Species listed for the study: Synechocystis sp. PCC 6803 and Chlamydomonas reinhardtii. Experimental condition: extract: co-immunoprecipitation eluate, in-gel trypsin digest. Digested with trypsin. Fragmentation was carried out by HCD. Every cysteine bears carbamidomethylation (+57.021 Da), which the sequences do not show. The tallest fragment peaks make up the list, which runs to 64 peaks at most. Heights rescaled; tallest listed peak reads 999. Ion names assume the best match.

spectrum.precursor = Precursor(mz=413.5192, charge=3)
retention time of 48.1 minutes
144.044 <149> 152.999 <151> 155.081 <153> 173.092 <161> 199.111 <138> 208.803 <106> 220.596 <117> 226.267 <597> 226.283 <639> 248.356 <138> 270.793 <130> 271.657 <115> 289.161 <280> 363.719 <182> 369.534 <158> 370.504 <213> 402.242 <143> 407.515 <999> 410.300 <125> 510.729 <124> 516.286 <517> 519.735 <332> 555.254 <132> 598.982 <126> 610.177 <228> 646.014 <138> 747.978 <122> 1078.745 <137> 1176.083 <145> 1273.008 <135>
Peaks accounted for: y3 +GGR at 289.161 | y4 +L at 402.242 | y6 +GG at 516.286 | y12++ at 519.735 | y13++ +A at 555.254 | y13+++ at 370.504 | b7 at 610.177 | y12-H2O++ at 510.729 | a2 at 173.092 | precursor-H2O+++ at 407.515
Rank 1: EAGGGEALGGLGGR with a calcium ion in place of two protons (+37.947 Da); the site is not settled (0.40)